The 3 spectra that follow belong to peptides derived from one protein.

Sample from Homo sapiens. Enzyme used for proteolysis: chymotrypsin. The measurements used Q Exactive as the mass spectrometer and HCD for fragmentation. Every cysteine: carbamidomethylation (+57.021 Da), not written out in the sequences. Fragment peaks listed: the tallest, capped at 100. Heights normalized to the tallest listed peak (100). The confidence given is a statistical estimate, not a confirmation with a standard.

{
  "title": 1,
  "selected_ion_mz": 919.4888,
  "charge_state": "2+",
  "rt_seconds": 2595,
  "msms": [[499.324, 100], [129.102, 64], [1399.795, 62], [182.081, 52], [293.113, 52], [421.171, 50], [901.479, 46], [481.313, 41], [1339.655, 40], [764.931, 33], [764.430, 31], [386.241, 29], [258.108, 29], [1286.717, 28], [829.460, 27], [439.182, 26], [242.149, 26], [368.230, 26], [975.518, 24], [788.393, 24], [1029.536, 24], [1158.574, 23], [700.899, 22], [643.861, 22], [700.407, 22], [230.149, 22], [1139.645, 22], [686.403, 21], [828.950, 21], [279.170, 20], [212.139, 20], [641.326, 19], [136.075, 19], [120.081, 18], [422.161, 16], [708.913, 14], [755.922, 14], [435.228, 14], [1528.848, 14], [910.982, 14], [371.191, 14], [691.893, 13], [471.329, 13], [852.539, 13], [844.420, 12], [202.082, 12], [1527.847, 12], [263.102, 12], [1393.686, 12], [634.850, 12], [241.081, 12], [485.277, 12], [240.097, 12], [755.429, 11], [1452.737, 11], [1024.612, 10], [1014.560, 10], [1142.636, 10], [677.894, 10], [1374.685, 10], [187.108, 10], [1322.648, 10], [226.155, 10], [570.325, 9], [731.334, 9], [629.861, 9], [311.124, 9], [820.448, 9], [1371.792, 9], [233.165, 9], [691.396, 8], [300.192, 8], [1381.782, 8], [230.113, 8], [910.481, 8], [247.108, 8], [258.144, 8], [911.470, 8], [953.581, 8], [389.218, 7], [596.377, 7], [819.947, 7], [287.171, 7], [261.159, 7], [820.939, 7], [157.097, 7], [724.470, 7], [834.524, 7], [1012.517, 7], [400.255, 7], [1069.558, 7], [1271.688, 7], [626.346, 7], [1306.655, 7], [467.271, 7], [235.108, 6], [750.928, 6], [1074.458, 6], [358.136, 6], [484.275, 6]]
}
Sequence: VGTKLPKQTADFLQEY (confidence 0.99)
Peak annotations: b5 499.324 | a2 129.102 | b13 1399.795 | y1 182.081 | y2-H2O 293.113 | y3-H2O 421.171 | b5-H2O 481.313 | y11 1339.655 | b14^2+i 764.931 | b14^2 764.430 | b4 386.241 | int(QE) 258.108 | b12 1286.717 | y3 439.182 | int(LQ) 242.149 | b4-H2O 368.230 | b12^2 643.861 | b13^2 700.407 | a3 230.149 | b11 1139.645 | b15^2 828.950 | int(PKQTAD) 641.326 | imm(Y) 136.075 | imm(F) 120.081 | y3-NH3 422.161 | b14-NH3^2 755.922 | b14+i 1528.848 | parent-NH3^2 910.982 | int(LQE) 371.191 | b13-NH3^2 691.893 | a5 471.329 | b8 852.539 | b14 1527.847 | int(DF) 263.102 | b12-H2O^2 634.850 | int(QE-H2O) 240.097 | b14-H2O^2 755.429 | y12 1452.737 | b10 1024.612 | int(PK) 226.155 | b11^2 570.325 | y2 311.124 | b15-NH3^2 820.448 | a13 1371.792 | int(FL-CO) 233.165 | b13-H2O^2 691.396 | b13-H2O 1381.782 | int(QT) 230.113 | parent-H2O^2 910.481 | b3 258.144 | b9 953.581 | int(FLQ) 389.218 | b6 596.377 | b15-H2O^2 819.947 | int(GTK) 287.171 | int(FL) 261.159 | b2 157.097 | b7 724.470 | b8-H2O 834.524 | int(GTKL) 400.255 | int(DF-CO) 235.108

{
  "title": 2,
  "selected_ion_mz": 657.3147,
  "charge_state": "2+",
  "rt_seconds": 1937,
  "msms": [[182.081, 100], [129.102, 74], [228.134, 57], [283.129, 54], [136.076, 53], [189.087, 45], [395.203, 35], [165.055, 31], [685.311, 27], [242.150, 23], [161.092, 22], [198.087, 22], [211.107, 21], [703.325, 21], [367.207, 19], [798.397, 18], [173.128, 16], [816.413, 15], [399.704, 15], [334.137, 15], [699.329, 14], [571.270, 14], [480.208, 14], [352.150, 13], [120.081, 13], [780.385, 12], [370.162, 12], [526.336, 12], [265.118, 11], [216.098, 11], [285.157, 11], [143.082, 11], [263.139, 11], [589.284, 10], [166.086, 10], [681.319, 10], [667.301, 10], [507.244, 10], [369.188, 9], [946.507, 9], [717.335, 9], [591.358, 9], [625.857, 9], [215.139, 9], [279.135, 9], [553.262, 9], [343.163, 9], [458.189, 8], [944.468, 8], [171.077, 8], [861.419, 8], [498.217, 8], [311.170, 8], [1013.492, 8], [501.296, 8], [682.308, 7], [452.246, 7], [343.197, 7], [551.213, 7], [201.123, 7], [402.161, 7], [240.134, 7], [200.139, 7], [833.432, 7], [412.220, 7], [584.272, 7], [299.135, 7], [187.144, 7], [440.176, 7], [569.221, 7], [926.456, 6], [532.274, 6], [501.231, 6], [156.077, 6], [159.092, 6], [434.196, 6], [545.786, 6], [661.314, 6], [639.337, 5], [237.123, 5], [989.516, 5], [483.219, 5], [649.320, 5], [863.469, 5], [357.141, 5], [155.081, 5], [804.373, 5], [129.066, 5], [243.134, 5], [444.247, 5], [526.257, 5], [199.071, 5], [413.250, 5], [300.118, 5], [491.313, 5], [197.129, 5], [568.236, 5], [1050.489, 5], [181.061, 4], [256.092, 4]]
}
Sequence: VQGSETTLQSTY (confidence 0.99)
Peak annotations: y1 182.081 | b2 228.134 | y2 283.129 | imm(Y) 136.076 | b7-H2O 685.311 | b2-NH3 211.107 | b7 703.325 | b8-H2O 798.397 | b8 816.413 | y4-H2O 480.208 | y3-H2O 352.150 | y3 370.162 | y2-H2O 265.118 | b3 285.157 | b9 944.468 | y4 498.217 | b10-H2O 1013.492 | int(TLQ) 343.197 | int(QGSE) 402.161 | a2 200.139 | b6-H2O 584.272 | b9-H2O 926.456 | b5 501.231 | b5-H2O 483.219 | int(TTLQ) 444.247

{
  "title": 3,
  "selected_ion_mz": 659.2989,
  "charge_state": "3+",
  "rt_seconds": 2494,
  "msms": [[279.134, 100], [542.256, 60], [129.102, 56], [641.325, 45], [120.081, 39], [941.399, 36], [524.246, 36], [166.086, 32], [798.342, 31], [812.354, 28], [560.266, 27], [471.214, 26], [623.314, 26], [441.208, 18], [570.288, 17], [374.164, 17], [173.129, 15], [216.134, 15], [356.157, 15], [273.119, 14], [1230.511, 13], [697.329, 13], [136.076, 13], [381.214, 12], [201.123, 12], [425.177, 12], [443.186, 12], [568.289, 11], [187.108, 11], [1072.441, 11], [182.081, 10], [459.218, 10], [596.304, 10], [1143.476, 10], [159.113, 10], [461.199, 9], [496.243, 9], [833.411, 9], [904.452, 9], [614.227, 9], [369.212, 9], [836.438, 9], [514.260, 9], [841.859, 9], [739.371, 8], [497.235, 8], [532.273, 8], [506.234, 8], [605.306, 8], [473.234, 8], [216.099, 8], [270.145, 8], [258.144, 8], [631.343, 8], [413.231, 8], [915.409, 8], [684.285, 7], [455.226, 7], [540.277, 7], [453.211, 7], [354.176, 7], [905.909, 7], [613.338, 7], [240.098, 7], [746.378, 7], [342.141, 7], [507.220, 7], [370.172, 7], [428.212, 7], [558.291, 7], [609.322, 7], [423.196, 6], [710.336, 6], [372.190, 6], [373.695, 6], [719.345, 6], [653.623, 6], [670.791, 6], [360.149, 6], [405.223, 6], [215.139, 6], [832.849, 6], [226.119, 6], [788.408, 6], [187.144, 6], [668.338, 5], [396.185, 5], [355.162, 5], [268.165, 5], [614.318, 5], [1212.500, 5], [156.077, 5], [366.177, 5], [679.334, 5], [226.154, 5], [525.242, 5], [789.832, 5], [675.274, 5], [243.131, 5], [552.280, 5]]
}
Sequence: RTFYEDEMASHLDSKF (confidence 0.99)
Peak annotations: imm(F) 120.081 | b7 941.399 | y1 166.086 | b13^2 798.342 | b6 812.354 | b10 1230.511 | b5 697.329 | imm(Y) 136.076 | y3 381.214 | b4 568.289 | b8 1072.441 | b9 1143.476 | y4 496.243 | y7 833.411 | y8 904.452 | b14^2 841.859 | b11^2 684.285 | int(SHLD) 453.211 | b15^2 905.909 | y6 746.378 | y5 609.322 | y6^2 373.695 | parent-NH3^3 653.623 | b3 405.223 | b14-H2O^2 832.849 | b10-H2O 1212.500 | int(HLD) 366.177 | b13-NH3^2 789.832 | b11-H2O^2 675.274

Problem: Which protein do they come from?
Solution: A-kinase anchor protein 8-like (AKAP8L, Q9ULX6).

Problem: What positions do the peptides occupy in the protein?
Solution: VQGSETTLQSTY (7-18), RTFYEDEMASHLDSKF (397-412), VGTKLPKQTADFLQEY (420-435).

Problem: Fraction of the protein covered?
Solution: They cover 7% of the protein, 44 of its 646 residues.